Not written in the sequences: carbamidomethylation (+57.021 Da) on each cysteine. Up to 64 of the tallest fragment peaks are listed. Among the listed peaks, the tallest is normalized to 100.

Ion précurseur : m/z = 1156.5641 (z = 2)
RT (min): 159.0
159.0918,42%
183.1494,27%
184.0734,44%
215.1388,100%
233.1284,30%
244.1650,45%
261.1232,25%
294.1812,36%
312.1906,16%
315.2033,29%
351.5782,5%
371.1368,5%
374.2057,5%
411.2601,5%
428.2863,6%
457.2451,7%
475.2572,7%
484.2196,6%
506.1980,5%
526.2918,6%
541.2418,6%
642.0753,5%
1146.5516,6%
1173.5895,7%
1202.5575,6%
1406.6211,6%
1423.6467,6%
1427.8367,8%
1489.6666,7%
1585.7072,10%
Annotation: y2 +PK at 244.17 | y3 +A at 315.20 | y4 +I at 428.29 | b2 +YP at 261.12 | b3 +L at 374.21 | b4 +T at 475.26 | b13 at 1585.71 | y4-NH3 at 411.26 | b4-H2O at 457.25 | a2 at 233.13 | int. LT at 215.14 | int. PLT-H2O at 294.18 | int. PLT at 312.19 | imm W at 159.09
Best match: YPLTVDFEDFGWDWIIAPK 90%
PTMs: none
Molecular formula: C114H154N22O30
Monoisotopic mass: 2311.1201 Da
Error: -2.8 ppm
Share of listed intensity explained: 70%
Neutral mass: 2311.114 Da
Residues whose order the peaks leave open: Y1-P2, V5-D13, W14-I15, P18-K19

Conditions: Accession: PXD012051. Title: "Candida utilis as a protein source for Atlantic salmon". Sample source (organism): Salmo salar. Sample details: material: blood plasma. Digested with trypsin. The instrument used was Q Exactive.